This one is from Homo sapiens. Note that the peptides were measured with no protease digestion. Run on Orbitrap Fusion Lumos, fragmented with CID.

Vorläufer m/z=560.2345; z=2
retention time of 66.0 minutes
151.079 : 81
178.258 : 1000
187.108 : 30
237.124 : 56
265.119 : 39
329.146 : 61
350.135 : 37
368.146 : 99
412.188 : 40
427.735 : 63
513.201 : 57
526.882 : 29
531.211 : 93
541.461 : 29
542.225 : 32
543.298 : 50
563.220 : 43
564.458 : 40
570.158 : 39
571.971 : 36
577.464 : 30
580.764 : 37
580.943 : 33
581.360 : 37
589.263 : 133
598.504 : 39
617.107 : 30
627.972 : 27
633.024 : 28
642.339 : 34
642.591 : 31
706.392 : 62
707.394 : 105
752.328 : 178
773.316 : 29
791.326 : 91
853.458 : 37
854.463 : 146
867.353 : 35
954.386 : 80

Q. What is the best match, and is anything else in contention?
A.
1) DVNPYYDSF [0.99]

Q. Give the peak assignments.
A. 368.146 (y3+), 531.211 (y4+), 791.326 (y6+), 329.146 (b3+), 589.263 (b5+), 752.328 (b6+), 867.353 (b7+), 954.386 (b8+), 350.135 (y3-H2O+), 513.201 (y4-H2O+), 773.316 (y6-H2O+), 187.108 (a2+)

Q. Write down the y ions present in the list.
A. y3, y4 and y6.

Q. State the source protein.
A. Leucine--tRNA ligase, cytoplasmic (LARS1, Q9P2J5), residues 209 to 217.